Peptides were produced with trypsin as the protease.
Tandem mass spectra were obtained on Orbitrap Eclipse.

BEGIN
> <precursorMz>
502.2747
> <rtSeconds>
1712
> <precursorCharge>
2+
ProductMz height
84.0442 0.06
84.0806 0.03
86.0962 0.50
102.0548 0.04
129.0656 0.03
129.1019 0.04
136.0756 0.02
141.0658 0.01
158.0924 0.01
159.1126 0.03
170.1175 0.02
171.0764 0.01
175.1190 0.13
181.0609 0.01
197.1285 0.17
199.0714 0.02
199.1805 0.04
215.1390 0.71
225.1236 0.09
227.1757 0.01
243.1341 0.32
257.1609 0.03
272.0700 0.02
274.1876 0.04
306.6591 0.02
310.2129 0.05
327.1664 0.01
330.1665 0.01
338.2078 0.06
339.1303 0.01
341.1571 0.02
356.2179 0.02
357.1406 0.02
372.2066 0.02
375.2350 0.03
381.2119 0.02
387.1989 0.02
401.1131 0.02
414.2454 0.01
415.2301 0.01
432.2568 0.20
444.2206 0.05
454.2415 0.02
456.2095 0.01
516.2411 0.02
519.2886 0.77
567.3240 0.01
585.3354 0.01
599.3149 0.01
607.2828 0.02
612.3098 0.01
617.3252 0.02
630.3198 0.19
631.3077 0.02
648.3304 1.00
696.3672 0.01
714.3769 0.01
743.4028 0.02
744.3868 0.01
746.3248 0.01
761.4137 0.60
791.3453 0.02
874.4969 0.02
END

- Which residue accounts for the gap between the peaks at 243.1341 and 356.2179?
  Peak-to-peak difference 113.0838; matches leucine or isoleucine (L/I), residue mass 113.0841.

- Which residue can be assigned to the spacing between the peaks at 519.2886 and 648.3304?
  Here the gap is 129.0418, a match for glutamate (E) with its residue mass of 129.0426.

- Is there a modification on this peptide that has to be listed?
  No, none.

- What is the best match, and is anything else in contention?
  ELIESGTVR - confident, 99%

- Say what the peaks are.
  imm E-H2O 84.0442, imm L/I 86.0962, a1 102.0548, y1-NH3 158.0924, y1 175.1190, int. LI-CO 199.1805, a2 215.1390, b2-H2O 225.1236, int. LI 227.1757, b2 243.1341, y2-NH3 257.1609, y2 274.1876, int. IES 330.1665, b3-H2O 338.2078, b3 356.2179, y7-H2O++ 372.2066, y3 375.2350, y7++ 381.2119, y4-H2O 414.2454, y4-NH3 415.2301, y4 432.2568, y5 519.2886, y6-H2O 630.3198, y6-NH3 631.3077, y6 648.3304, y7-H2O 743.4028, y7-NH3 744.3868, y7 761.4137, y8 874.4969
Apparently also in the isolation window: KVASSGSPWYGPDR (3+), giving y3 387.1989, y4 444.2206, y5 607.2828, b7 617.3252, b8 714.3769